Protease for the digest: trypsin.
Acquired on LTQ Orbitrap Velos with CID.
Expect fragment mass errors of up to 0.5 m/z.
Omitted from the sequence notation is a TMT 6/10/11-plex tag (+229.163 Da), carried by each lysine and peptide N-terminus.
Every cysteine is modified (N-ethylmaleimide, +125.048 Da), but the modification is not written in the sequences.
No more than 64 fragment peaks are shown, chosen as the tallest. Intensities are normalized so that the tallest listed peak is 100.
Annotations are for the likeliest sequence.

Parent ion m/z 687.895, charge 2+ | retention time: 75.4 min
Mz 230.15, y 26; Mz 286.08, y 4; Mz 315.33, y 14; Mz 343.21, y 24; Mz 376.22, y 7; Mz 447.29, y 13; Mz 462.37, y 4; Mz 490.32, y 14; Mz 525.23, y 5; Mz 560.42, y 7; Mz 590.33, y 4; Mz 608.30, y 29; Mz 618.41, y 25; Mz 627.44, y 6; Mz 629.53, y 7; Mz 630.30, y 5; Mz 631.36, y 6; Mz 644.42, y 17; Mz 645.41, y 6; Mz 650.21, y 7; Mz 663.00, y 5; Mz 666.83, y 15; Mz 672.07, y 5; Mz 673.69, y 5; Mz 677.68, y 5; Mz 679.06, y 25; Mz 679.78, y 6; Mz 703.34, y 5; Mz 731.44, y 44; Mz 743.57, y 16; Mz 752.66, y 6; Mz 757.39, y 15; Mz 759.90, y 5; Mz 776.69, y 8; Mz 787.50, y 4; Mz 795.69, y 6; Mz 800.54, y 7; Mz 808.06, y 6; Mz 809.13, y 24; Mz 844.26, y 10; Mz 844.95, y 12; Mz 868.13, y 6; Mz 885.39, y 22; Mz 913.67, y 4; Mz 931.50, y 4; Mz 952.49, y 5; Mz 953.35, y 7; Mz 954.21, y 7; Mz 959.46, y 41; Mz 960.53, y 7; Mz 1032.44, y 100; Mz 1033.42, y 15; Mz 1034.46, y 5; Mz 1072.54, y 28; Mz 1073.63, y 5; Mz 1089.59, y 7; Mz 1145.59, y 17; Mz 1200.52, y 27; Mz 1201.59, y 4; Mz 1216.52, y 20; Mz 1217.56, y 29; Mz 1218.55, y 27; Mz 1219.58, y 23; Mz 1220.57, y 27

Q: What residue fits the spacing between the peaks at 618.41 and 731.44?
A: The distance between the peaks is 113.03, which fits the residue mass of leucine or isoleucine (L/I), 113.08.

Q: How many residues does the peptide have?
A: Peptide length = 8 residues.

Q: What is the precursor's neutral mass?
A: From (m/z − 1.00728) × 2 we get 1373.775 Da.

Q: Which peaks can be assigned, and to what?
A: y4 at 644.42; y5 at 757.39; y6 at 885.39; y7 at 1032.44; b1 at 343.21; b2 at 490.32; b3 at 618.41; b4 at 731.44; b5 at 959.46; b6 at 1072.54; b7 at 1200.52; y2-NH3 at 286.08; a1 at 315.33; a2 at 462.37; a3 at 590.33; a5 at 931.50; precursor-H2O(2+) at 679.06; y4 iso1 at 645.41; b5 iso1 at 960.53; y7 iso1 at 1033.42; b6 iso1 at 1073.63; b7 iso1 at 1201.59

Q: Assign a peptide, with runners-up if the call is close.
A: IFQLCLQR, 99%

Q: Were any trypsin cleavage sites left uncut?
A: None present.